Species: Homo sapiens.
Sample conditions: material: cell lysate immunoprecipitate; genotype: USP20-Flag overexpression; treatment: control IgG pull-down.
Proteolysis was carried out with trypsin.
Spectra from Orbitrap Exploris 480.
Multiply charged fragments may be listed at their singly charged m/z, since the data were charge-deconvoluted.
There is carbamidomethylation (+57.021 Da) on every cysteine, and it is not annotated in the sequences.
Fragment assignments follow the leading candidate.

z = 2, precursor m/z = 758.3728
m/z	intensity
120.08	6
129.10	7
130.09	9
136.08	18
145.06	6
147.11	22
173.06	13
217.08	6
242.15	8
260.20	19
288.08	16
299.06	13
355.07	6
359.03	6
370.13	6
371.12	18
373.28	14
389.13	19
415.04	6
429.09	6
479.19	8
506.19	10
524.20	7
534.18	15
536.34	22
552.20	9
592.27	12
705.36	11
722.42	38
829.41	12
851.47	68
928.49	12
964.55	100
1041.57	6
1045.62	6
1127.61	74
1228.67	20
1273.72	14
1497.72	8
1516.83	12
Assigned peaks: 147.11 [y1]; 1127.61 [y10]; 1228.67 [y11]; 173.06 [b2]; 288.08 [b3]; 389.13 [b4]; 129.10 [y1-H2O]; 130.09 [y1-NH3]; 371.12 [b4-H2O]; 145.06 [a2]
Putative peptide: DGDTEKGQPSRPTK
Chance of being right: 90%
Share of listed intensity explained: 30%
Protein: Sal-like protein 1 (SALL1, Q9NSC2)
Protein positions: 25-38
Species: Homo sapiens
Precursor neutral mass: 1514.731 Da